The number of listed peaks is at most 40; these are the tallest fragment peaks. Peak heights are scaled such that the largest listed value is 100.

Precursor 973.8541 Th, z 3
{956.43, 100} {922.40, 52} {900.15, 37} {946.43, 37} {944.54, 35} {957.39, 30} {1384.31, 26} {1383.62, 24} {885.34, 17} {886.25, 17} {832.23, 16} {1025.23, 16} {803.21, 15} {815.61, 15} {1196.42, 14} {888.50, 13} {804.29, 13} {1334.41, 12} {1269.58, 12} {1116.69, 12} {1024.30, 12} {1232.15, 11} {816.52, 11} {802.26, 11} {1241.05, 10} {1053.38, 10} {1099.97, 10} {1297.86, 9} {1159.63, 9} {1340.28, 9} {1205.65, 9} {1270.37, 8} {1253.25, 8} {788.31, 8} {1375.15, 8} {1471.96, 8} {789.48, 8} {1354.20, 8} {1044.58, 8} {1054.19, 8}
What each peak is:
y8: 944.54
y13: 1471.96
y23++: 1241.05
y25++ +LI: 1354.20
b24++: 1269.58
b26++ +EV: 1383.62
y7 or b7: 815.61
b20++ or y20++: 1053.38
Candidate peptides:
- NVLIFDLGGGTFDVSILTIEDGIFEVK[Label:13C(6)15N(2)] [60%]

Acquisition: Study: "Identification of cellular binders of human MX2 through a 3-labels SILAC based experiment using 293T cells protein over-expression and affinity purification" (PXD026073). Material from Homo sapiens was analysed. Sample conditions: strain: 293T; material: cell lysate; extract: streptavidin affinity purification. The proteins had been digested by trypsin. MS used: LTQ Orbitrap Velos. MS2 resolution: low (0.5 m/z tolerance).